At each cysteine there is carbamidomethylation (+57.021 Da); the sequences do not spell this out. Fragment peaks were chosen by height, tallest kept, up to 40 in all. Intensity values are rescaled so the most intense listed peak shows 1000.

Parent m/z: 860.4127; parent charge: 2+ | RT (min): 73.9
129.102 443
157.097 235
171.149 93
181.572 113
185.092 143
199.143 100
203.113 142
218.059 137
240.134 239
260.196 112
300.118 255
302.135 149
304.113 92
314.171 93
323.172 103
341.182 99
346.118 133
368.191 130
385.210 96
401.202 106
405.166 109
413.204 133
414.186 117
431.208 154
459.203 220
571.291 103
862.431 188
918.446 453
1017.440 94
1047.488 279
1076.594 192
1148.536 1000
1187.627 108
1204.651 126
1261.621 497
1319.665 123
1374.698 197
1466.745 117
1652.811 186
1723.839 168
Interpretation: GAGCLITEGCRGEGGIL
Confidence: 90%
Precursor mass error: +1.7 ppm
Explained intensity: 40%
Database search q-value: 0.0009
From protein: Succinate dehydrogenase [ubiquinone] flavoprotein subunit, mitochondrial (SDHA, P31040)
Protein positions: 302-318
Protein's organism: Homo sapiens
Assigned peaks: 918.446 (y(9)), 1047.488 (y(10)), 1148.536 (y(11)), 1261.621 (y(12)), 1374.698 (y(13)), 346.118 (b(4)), 459.203 (b(5)), 431.208 (a(5)), 401.202 (int(ITEG))

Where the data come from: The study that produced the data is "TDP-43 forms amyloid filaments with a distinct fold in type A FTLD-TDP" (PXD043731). The sample was obtained from Homo sapiens. Digestion: chymotrypsin. MS/MS on Orbitrap Eclipse, fragmentation by HCD.